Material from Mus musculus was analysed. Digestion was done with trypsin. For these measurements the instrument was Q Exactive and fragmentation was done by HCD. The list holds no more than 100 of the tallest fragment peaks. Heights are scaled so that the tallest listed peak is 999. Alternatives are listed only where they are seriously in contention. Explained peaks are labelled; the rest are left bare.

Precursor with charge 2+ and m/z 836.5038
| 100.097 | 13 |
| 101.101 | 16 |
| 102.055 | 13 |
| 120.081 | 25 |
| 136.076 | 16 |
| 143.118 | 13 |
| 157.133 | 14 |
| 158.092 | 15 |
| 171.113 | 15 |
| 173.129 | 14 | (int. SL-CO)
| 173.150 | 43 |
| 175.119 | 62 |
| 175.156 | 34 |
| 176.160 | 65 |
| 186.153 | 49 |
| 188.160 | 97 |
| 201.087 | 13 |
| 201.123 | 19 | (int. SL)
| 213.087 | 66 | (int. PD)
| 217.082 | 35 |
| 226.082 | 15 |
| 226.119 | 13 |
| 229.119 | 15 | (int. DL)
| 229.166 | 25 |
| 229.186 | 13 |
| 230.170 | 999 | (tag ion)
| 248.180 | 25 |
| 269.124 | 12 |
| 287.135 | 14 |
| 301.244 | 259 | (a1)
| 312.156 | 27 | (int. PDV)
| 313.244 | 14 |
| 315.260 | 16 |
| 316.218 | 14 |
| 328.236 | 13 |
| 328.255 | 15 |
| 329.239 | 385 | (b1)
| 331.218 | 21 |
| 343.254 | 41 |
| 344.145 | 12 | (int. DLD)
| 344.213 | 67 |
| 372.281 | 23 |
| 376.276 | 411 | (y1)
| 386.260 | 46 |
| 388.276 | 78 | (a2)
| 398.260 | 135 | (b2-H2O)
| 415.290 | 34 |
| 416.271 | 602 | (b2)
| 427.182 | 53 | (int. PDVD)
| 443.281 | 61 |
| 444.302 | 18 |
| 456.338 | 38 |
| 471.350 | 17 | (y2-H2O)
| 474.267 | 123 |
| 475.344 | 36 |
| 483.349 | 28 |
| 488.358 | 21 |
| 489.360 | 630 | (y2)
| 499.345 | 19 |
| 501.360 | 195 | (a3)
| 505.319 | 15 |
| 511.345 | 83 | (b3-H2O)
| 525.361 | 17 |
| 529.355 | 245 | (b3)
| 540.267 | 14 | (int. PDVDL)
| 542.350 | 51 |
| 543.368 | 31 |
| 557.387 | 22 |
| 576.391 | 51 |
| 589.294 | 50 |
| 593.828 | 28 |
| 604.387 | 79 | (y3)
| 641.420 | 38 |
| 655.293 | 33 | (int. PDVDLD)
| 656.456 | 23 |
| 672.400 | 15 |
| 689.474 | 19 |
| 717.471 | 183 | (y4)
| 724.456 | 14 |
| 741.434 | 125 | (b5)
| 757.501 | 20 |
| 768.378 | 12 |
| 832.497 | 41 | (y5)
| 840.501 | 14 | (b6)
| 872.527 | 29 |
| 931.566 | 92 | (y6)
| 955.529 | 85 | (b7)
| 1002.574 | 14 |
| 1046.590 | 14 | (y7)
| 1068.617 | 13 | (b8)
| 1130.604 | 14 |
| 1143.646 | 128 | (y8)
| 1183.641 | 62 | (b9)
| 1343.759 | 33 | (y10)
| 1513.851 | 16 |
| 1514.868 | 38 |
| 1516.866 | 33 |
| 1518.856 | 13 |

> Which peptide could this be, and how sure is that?
[+229.1629]-VSLPDVDLDLK[+229.1629]
Match confidence: high, 99%
Competing matches: -

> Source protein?
AHNAK nucleoprotein (Ahnak, E9Q616), residues 1066 to 1076.

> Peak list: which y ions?
y1, y2, y3, y4, y5, y6, y7, y8 and y10.